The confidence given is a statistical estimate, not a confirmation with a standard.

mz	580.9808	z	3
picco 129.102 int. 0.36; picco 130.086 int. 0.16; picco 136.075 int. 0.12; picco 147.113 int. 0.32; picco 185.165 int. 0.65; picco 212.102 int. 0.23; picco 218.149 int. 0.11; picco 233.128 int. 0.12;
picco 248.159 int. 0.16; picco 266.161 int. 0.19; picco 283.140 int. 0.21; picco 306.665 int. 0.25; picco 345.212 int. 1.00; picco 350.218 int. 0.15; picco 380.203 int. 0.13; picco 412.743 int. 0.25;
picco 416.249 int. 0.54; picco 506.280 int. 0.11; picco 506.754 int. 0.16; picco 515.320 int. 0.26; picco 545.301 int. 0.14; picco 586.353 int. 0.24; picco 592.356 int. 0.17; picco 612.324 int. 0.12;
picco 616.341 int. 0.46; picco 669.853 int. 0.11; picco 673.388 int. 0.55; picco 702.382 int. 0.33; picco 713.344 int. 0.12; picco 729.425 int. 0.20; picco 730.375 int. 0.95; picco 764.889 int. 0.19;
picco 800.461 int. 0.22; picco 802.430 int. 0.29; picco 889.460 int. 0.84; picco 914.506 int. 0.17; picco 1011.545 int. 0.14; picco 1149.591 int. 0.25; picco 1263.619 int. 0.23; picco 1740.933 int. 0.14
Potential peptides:
1. IVHKNPYSESAVAPTK, very high
PTMs: none | Chemical formula: C78H125N21O24 | Theoretical neutral mass: 1739.9206 Da | Precursor error: -0.0 ppm | Backbone bonds with an ion: 13 of 15 | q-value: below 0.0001 | From protein: Uncharacterized protein (SMACR_08074, A0A8S8ZPF5) | Protein positions: 332-347 | Neutral mass: 1739.921 Da
Peak identities:
picco 129.102 int. 0.36 y1-H2O+; picco 130.086 int. 0.16 y1-NH3+; picco 136.075 int. 0.12 Y immonium; picco 147.113 int. 0.32 y1+; picco 185.165 int. 0.65 a2+; picco 212.102 int. 0.23 internal NP; picco 218.149 int. 0.11 none; picco 233.128 int. 0.12 none;
picco 248.159 int. 0.16 y2+; picco 266.161 int. 0.19 internal HK; picco 283.140 int. 0.21 none; picco 306.665 int. 0.25 none; picco 345.212 int. 1.00 y3+; picco 350.218 int. 0.15 b3+; picco 380.203 int. 0.13 internal HKN; picco 412.743 int. 0.25 none;
picco 416.249 int. 0.54 y4+; picco 506.280 int. 0.11 none; picco 506.754 int. 0.16 none; picco 515.320 int. 0.26 y5+; picco 545.301 int. 0.14 none; picco 586.353 int. 0.24 y6+; picco 592.356 int. 0.17 b5+; picco 612.324 int. 0.12 none;
picco 616.341 int. 0.46 none; picco 669.853 int. 0.11 none; picco 673.388 int. 0.55 y7+; picco 702.382 int. 0.33 none; picco 713.344 int. 0.12 none; picco 729.425 int. 0.20 none; picco 730.375 int. 0.95 none; picco 764.889 int. 0.19 y14++;
picco 800.461 int. 0.22 none; picco 802.430 int. 0.29 y8+; picco 889.460 int. 0.84 y9+; picco 914.506 int. 0.17 none; picco 1011.545 int. 0.14 none; picco 1149.591 int. 0.25 none; picco 1263.619 int. 0.23 y12+; picco 1740.933 int. 0.14 parent+

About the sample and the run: Derived from Sordaria macrospora. Sample details: strain: R19027 (wild type); genotype: wild type; genome: PRJNA391581; material: mycelium; time: 7 days; medium: BMM liquid medium; method: trypsin digestion, pH 8. The digesting enzyme was trypsin.